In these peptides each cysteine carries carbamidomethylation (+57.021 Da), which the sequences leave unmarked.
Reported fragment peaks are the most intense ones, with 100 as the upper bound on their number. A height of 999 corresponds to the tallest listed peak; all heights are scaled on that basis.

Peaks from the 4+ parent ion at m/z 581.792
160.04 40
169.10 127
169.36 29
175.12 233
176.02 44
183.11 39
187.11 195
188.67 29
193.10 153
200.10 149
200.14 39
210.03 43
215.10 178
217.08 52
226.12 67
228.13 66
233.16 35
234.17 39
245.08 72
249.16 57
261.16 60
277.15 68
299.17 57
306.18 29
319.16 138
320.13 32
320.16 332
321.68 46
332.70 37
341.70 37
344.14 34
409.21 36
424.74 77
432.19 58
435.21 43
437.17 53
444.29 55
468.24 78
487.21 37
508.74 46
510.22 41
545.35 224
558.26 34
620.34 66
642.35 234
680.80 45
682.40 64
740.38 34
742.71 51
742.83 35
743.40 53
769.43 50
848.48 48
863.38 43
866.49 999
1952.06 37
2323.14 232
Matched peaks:
- 175.12: y1
- 187.11: a2
- 200.10: internal-AQ
- 215.10: b2
- 217.08: internal-DE-28
- 228.13: y6^3
- 245.08: internal-DE
- 299.17: internal-AQV
- 332.70: y6-18^2
- 341.70: y6^2
- 344.14: b3
- 424.74: y8-18^2
- 444.29: y4
- 545.35: y5
- 682.40: y6
- 769.43: y7
- 848.48: y8-18
- 866.49: y8
Top candidate: VDEYKDCHLAQVPSHTVVAR [0.90]
PTMs: only the fixed ones; Molecular formula: C100H158N30O32S; Theoretical neutral mass: 2323.1379 Da; Bond coverage: 8 of 19; From protein: Serotransferrin (TF, P02787); Protein positions: 254-273; Species: Homo sapiens; Specificity: one end was not made by the enzyme; Order not fixed by the main ion series: V1-D2, Y4-V12, V17-A19

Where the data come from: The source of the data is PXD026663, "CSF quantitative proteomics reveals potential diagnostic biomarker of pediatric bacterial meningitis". Organism(s): Homo sapiens. Recorded for this sample: material: cerebrospinal fluid. Proteins were proteolysed with trypsin. Measured on Q Exactive. The peak lists were processed by MaxQuant, which moves fragments of known charge to their 1+ m/z.